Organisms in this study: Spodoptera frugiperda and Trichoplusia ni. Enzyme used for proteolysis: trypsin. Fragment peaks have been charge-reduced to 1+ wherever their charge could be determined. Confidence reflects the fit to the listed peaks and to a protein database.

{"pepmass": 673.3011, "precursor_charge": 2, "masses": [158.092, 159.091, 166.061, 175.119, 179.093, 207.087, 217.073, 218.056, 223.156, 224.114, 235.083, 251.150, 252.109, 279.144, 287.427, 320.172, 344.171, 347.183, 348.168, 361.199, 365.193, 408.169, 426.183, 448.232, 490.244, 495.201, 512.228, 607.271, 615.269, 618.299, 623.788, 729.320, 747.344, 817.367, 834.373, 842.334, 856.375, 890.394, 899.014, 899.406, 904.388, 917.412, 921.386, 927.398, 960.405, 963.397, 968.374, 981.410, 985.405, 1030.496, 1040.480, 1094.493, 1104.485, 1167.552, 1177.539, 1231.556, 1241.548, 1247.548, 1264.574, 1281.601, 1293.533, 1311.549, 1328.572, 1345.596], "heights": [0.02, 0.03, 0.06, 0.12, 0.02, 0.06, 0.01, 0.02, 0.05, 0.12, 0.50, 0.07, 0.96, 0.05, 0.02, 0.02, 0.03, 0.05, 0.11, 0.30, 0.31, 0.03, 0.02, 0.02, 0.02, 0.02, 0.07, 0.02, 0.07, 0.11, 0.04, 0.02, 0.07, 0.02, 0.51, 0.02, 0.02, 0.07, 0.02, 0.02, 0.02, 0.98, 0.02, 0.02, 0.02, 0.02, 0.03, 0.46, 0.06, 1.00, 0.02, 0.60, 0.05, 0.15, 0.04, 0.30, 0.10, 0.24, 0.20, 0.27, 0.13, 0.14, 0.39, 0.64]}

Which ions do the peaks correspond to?
y1-NH3 at 158.092, Imm-W at 159.091, y1 at 175.119, int. HL-CO at 223.156, a2 at 224.114, b2-NH3 at 235.083, int. HL at 251.150, b2 at 252.109, y2-NH3 at 344.171, b3-H2O at 347.183, b3-NH3 at 348.168, y2 at 361.199, b3 at 365.193, b4-CH4SO at 448.232, y3 at 490.244, b4-NH3 at 495.201, b4 at 512.228, y9-H2O²⁺ at 607.271, y4 at 618.299, y5 at 747.344, y6 at 834.373, y7-CH4SO at 917.412, y7-H2O at 963.397, b8-NH3 at 968.374, y7 at 981.410, b8 at 985.405, y8-CH4SO at 1030.496, y8 at 1094.493, y9-CH4SO at 1167.552, y9 at 1231.556, parent at 1345.596

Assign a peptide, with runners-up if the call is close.
1) NHLM[Oxidation]SEQEWR | 0.99